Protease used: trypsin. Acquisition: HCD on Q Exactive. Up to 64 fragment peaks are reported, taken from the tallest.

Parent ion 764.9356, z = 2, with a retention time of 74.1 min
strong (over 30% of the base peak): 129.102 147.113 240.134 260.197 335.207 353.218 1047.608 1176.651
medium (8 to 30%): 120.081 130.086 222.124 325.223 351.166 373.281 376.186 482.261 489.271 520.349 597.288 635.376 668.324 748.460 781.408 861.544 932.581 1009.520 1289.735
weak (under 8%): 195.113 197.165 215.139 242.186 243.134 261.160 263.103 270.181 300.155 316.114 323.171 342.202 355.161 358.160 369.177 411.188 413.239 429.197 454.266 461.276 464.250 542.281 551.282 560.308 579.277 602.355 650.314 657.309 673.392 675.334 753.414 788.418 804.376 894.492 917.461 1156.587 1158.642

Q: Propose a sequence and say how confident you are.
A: (-17.03)-QKIEDALIDFLLK
Confidence: confident, 99%
Competing matches: none

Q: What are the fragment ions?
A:
| m/z | ion |
|---|---|
| 240.134 | b(2) |
| 129.102 | y(1)-H2O |
| 353.218 | b(3) |
| 147.113 | y(1) |
| 335.207 | b(3)-H2O |
| 1176.651 | y(10) |
| 260.197 | y(2) |
| 1047.608 | y(9) |
| 520.349 | y(4) |
| 748.460 | y(6) |
| 932.581 | y(8) |
| 222.124 | b(2)-H2O |
| 120.081 | imm. F |
| 861.544 | y(7) |
| 130.086 | y(1)-NH3 |
| 482.261 | b(4) |
| 635.376 | y(5) |
| 597.288 | b(5) |
| 373.281 | y(3) |
| 376.186 | int. IDF |
| 1009.520 | b(9) |
| 1289.735 | y(11) |
| 325.223 | a(3) |
| 489.271 | int. LIDF |
| 781.408 | b(7) |
| 668.324 | b(6) |
| 1156.587 | b(10) |
| 429.197 | int. IEDA |
| 1158.642 | y(10)-H2O |
| 243.134 | int. IE |
| 579.277 | b(5)-H2O |
| 300.155 | int. DAL |
| 215.139 | int. IE-CO |
| 242.186 | y(2)-H2O |
| 342.202 | int. LID |
| 263.103 | int. DF |
| 261.160 | int. FL |
| 413.239 | int. DALI |
| 358.160 | int. IED |
| 454.266 | a(4) |
| 650.314 | b(6)-H2O |
| 316.114 | int. EDA |
| 753.414 | a(7) |
| 894.492 | b(8) |
| 464.250 | b(4)-H2O |